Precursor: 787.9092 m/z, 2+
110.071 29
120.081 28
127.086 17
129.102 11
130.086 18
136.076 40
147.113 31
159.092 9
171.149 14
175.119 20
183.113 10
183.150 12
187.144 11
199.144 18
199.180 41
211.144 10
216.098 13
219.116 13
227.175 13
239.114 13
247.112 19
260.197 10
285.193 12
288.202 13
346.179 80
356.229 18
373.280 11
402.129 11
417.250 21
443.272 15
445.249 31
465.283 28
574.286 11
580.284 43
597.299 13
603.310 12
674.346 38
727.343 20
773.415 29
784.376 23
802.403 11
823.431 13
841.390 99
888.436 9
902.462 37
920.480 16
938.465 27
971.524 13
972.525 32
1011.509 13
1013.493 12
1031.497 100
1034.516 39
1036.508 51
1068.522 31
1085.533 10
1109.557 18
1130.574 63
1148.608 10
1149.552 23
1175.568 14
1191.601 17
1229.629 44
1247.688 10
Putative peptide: VVM[+15.9949]VVEEVAADELR, 99%
Molecular formula: C67H115N17O24S
Calculated monoisotopic mass: 1573.8022 Da
Precursor error: +1.1 ppm
Explained intensity: 35%
Bond coverage: 11 of 13
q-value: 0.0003
Protein match: Pyruvate kinase (pyk, A0A069PYA5)
Position in protein: 132-145
Protein's organism: Pseudomonas aeruginosa
Stretches of unproven order: A10-D11
Assignments:
  171.149 a2+
  175.119 y1+
  199.144 b2+
  288.202 y2+
  346.179 b3+
  417.250 y3+
  445.249 b4+
  603.310 y5+
  674.346 y6+
  773.415 y7+
  802.403 b7+
  902.462 y8+
  1013.493 y9-H2O+
  1031.497 y9+
  1130.574 y10+
  1229.629 y11+

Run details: The sample under study is from Pseudomonas aeruginosa BWHPSA046. Sample details: strain: PAO1; material: total cell lysate; extract: streptavidin enrichment of desthiobiotin-clicked proteins. Digestion enzyme: trypsin. Data acquired on Q Exactive Plus. Where isotope peaks gave a fragment's charge, it was converted to its singly charged m/z.